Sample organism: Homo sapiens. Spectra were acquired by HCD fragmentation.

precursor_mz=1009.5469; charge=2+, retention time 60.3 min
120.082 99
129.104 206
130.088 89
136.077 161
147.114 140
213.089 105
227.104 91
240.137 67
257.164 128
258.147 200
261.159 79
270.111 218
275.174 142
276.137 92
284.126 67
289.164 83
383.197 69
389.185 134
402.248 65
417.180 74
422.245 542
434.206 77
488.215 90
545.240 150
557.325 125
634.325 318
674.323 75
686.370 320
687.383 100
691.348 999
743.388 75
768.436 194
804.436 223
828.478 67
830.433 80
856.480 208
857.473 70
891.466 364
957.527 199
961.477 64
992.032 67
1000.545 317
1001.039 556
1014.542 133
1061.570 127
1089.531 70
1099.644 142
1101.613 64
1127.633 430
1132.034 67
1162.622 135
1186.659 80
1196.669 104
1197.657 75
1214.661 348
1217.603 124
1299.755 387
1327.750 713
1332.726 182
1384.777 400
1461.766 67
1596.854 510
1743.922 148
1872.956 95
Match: RTWIEGLTGLSIGPDFQK
Reliability: 99%
Precursor mass error: +7.9 ppm | Explained intensity: 81% | Backbone bonds with an ion: 13 of 17
Peak assignments:
m/z 120.08: immonium F
m/z 129.10: y(1)-H2O
m/z 130.09: y(1)-NH3
m/z 147.11: y(1)
m/z 213.09: int(PD)
m/z 257.16: y(2)-H2O
m/z 258.15: y(2)-NH3
m/z 270.11: int(GPD)
m/z 275.17: y(2)
m/z 276.14: int(FQ)
m/z 383.20: int(IGPD)
m/z 417.18: int(GPDF)
m/z 422.25: y(3)
m/z 557.33: b(4)
m/z 634.33: y(5)
m/z 674.32: y(6)-NH3
m/z 686.37: b(5)
m/z 691.35: y(6)
m/z 743.39: b(6)
m/z 804.44: y(7)
m/z 828.48: a(7)
m/z 856.48: b(7)
m/z 891.47: y(8)
m/z 957.53: b(8)
m/z 1000.55: parent-H2O(2+)
m/z 1001.04: parent-NH3(2+)
m/z 1014.54: b(9)
m/z 1061.57: y(10)
m/z 1099.64: a(10)
m/z 1127.63: b(10)
m/z 1162.62: y(11)
m/z 1214.66: b(11)
m/z 1299.76: a(12)
m/z 1327.75: b(12)
m/z 1332.73: y(13)
m/z 1384.78: b(13)
m/z 1461.77: y(14)
m/z 1596.85: b(15)
m/z 1743.92: b(16)